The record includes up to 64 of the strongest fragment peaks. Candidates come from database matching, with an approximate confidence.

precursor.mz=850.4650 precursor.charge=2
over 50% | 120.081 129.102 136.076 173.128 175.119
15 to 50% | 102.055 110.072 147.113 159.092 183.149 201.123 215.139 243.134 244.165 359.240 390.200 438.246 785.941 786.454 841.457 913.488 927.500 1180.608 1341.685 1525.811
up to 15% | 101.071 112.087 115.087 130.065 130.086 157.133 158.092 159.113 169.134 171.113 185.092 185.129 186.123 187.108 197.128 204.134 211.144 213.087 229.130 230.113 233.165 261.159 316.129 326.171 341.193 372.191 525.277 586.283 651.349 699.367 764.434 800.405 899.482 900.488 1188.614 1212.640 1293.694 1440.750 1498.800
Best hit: ELFINRYIYEIAR - 99%
Mods: none
Calculated mass: 1698.9093 Da
Error: +3.6 ppm
Backbone bonds with an ion: 9 of 12
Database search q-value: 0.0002
Peak assignments: a1 at 102.055, Imm-R-17 at 112.087, Imm-F at 120.081, Imm-Y at 136.076, internal IA-28 at 157.133, y1-17 at 158.092, y1 at 175.119, internal IA at 185.129, a2 at 215.139, y2-17 at 229.130, internal LF-28 at 233.165, b2 at 243.134, internal LF at 261.159, y3 at 359.240, b3-18 at 372.191, b3 at 390.200, y5 at 651.349, y6 at 764.434, y12^2 at 785.941, precursor-18^2 at 841.457, y7 at 927.500, y9-17 at 1180.608, b9 at 1212.640, y10-17 at 1293.694, b10 at 1341.685, b12 at 1525.811

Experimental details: enzyme=trypsin. The instrument used was Q Exactive HF-X.